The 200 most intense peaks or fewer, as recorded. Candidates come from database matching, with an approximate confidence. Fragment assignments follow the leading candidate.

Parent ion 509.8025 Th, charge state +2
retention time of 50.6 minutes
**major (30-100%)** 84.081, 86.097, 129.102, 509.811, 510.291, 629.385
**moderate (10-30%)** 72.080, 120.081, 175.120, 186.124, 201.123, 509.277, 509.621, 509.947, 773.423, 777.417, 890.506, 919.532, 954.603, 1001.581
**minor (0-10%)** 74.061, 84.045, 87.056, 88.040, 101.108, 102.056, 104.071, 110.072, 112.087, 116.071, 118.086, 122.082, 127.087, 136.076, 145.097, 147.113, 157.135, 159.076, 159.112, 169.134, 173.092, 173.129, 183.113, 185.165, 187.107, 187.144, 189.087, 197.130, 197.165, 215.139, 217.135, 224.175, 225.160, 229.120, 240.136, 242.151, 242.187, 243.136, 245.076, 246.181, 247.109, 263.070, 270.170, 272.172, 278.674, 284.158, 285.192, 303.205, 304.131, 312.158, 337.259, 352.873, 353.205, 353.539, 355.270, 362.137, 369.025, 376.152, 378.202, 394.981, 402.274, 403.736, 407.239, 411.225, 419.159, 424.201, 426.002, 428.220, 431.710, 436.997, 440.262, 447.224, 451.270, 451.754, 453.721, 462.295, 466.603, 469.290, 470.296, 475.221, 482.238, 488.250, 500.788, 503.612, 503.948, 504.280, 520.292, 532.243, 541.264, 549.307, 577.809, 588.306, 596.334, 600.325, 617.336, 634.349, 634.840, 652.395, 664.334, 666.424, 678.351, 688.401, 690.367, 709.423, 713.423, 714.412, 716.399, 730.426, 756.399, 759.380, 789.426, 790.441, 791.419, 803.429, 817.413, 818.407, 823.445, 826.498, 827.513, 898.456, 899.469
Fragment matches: y1 at 118.086; y2 at 246.181; y3 at 303.205; y4 at 402.274; y5 at 549.307; y6 at 664.334; y7 at 777.417; y8 at 890.506; b2 at 242.187; b3 at 355.270; b4 at 470.296; b5 at 617.336; b6 at 716.399; b7 at 773.423; y3-H2O at 285.192; y7-CH4SO at 713.423; y8-CH4SO at 826.498; b2-H2O at 224.175; b2-NH3 at 225.160; b3-H2O at 337.259; b7-CH4SO at 709.423; b7-NH3 at 756.399; a1 at 101.108; int M[Oxidation]VG at 304.131; int DM[Oxidation]V at 362.137; int LDM[Oxidation] at 376.152; int DM[Oxidation]VG at 419.159; int LDM[Oxidation]V at 475.221; V immonium at 72.080; K-NH3 immonium at 84.081; L/I immonium at 86.097; D immonium at 88.040
Peptide call: KLLDM[Oxidation]VGKV
Match confidence: confident
Modified residues: oxidation on M5
Molecular formula: C45H83N11O13S
Theoretical neutral mass: 1017.5893 Da
Mass error: +1.2 ppm
Matched intensity: 31%
Bonds covered: 8 of 8
Precursor neutral mass: 1017.590 Da

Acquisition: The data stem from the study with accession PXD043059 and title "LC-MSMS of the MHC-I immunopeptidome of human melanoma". Source organism: Homo sapiens. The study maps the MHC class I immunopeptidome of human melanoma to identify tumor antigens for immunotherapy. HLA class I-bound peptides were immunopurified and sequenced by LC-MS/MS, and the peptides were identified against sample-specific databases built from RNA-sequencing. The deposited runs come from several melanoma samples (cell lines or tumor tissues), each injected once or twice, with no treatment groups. Conditions of this sample: extract: MHC class I immunoprecipitated peptides. The analysis was done without digesting the sample with a protease. Measurements were performed with orbitrap as the instrument.